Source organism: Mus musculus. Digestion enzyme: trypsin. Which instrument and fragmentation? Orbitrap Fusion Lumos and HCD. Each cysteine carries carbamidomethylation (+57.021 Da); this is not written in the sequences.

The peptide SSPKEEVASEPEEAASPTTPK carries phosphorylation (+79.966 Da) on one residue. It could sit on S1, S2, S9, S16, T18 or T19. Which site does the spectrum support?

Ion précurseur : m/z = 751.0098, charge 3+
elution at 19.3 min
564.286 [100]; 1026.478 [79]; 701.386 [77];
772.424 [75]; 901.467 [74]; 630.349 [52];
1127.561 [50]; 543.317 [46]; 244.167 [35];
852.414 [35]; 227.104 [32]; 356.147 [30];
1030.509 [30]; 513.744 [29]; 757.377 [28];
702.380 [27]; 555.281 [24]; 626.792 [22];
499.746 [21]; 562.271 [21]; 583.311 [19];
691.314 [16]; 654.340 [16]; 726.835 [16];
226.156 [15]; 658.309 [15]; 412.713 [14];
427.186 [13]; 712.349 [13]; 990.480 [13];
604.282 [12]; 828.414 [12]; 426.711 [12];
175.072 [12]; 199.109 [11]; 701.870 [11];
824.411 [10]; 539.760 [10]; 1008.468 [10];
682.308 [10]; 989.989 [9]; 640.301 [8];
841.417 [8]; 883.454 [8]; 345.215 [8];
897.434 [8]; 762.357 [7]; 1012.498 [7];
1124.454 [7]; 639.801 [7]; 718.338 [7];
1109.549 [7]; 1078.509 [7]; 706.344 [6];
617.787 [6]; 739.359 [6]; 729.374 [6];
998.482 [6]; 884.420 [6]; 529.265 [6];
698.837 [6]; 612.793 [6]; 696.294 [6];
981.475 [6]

b2 at 175.072, b6 at 658.309 and b8 at 828.414: consistent with S9, not with S2. y11++ at 564.286, y7 at 701.386 and y8 at 772.424 can be matched with the modification on S9, but not with it on S16. b2 at 175.072, b6 at 658.309 and b8 at 828.414 will fit S9 but will not fit S1. SSPKEEVAS[Phospho]EPEEAASPTTPK, with S9 as the site.

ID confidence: almost certain
Assigned peaks:
- b2, 175.07
- int PT, 199.11
- y2-H2O, 226.16
- int EP, 227.10
- y2, 244.17
- y3, 345.22
- int EPE, 356.15
- int PEEA, 427.19
- b10-H3PO4++, 513.74
- b5, 529.27
- y5, 543.32
- y11-H2O++, 555.28
- b11-H3PO4++, 562.27
- y11++, 564.29
- int PKEEV, 583.31
- b12-H3PO4++, 626.79
- y6, 630.35
- b6-H2O, 640.30
- b6, 658.31
- b13-H3PO4++, 691.31
- y14-H3PO4++, 698.84
- y7, 701.39
- b14-H3PO4++, 726.84
- b7-H2O, 739.36
- b7, 757.38
- b15-H3PO4++, 762.36
- y8, 772.42
- b8, 828.41
- y9-H2O, 883.45
- b9-H3PO4, 897.43
- y9, 901.47
- y19-H3PO4++, 989.99
- y10-H2O, 1012.50
- b10-H3PO4, 1026.48
- y10, 1030.51
- y11-H2O, 1109.55
- b10, 1124.45
- y11, 1127.56